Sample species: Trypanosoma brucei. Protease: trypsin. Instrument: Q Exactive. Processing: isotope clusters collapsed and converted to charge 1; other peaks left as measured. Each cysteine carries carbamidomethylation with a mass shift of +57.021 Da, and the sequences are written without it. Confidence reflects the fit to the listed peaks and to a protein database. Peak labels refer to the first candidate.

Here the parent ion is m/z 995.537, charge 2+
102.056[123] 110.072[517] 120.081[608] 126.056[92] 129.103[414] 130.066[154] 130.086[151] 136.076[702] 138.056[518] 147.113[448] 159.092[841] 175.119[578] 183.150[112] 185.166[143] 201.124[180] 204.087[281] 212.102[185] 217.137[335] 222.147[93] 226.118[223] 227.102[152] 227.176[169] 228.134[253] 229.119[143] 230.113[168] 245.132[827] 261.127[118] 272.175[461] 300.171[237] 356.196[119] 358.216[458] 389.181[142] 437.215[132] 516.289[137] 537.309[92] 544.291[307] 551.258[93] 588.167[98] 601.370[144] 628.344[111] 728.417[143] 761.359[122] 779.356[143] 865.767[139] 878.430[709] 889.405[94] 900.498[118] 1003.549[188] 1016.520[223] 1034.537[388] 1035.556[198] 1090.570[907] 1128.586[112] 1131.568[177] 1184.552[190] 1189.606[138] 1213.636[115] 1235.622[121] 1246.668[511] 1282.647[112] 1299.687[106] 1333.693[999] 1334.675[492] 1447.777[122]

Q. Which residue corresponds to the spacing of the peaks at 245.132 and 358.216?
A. The gap comes to 113.084. The residue that fits is leucine or isoleucine (L/I), residue mass 113.084.

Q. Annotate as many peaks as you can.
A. 147.113 = y1+ +K, 601.370 = y5+, 1003.549 = y9+, 1090.570 = y10+ +S, 1246.668 = y12+ +GV, 1333.693 = y13+ +S, 245.132 = b2+ +MI, 358.216 = b3+ +L, 544.291 = b4+ +W, 900.498 = b8+, 129.103 = y1-H2O+, 130.086 = y1-NH3+, 217.137 = a2+, 102.056 = immonium E, 159.092 = immonium W

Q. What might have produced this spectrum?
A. MILWLSGVSSSEVNQVLK
Certainty: confident, 99%